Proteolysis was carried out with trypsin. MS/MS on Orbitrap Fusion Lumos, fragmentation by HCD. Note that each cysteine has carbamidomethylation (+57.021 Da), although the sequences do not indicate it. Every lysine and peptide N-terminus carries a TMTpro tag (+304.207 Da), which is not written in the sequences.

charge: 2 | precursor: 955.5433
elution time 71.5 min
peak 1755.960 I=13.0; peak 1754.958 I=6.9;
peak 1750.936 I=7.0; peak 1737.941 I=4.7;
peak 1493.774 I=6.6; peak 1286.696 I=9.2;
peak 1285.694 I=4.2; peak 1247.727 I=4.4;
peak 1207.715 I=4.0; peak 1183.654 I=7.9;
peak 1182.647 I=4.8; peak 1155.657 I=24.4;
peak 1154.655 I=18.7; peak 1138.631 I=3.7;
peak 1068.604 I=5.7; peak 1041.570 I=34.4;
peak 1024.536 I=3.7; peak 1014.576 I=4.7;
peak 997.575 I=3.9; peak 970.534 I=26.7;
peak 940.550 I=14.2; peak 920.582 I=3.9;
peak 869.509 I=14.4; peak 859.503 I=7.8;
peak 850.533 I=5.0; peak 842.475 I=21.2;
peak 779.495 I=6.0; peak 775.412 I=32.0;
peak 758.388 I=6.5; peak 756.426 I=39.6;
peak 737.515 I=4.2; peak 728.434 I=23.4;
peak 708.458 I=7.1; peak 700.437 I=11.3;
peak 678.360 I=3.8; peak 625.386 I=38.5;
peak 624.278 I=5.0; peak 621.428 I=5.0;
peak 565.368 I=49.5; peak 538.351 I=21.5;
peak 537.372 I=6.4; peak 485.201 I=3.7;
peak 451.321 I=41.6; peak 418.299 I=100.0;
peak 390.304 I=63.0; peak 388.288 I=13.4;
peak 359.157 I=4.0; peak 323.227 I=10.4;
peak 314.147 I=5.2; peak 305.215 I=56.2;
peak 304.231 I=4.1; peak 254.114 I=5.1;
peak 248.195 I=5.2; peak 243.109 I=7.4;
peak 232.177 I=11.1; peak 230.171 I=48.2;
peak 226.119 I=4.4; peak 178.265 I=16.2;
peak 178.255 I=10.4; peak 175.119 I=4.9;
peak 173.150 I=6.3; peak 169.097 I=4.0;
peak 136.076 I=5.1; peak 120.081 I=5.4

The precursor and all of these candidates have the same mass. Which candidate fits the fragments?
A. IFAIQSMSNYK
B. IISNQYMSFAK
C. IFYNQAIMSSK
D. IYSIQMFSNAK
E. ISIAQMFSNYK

Answer C: IFYNQAIMSSK. Matched b and y ions stand at 5 for A, 2 for B, 16 for C, 2 for D and 4 for E.

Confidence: 99%
Fragment assignments:
m/z 451.321: y1
m/z 538.351: y2
m/z 625.386: y3
m/z 756.426: y4
m/z 869.509: y5
m/z 940.550: y6
m/z 1068.604: y7
m/z 1182.647: y8
m/z 418.299: b1
m/z 565.368: b2
m/z 728.434: b3
m/z 842.475: b4
m/z 970.534: b5
m/z 1041.570: b6
m/z 1154.655: b7
m/z 1285.694: b8
m/z 1024.536: b6-NH3
m/z 390.304: a1
m/z 537.372: a2
m/z 700.437: a3
m/z 243.109: NQ internal
m/z 314.147: NQA internal
m/z 120.081: imm(F)
m/z 136.076: imm(Y)
m/z 305.215: whole tag
m/z 1155.657: b7 isotope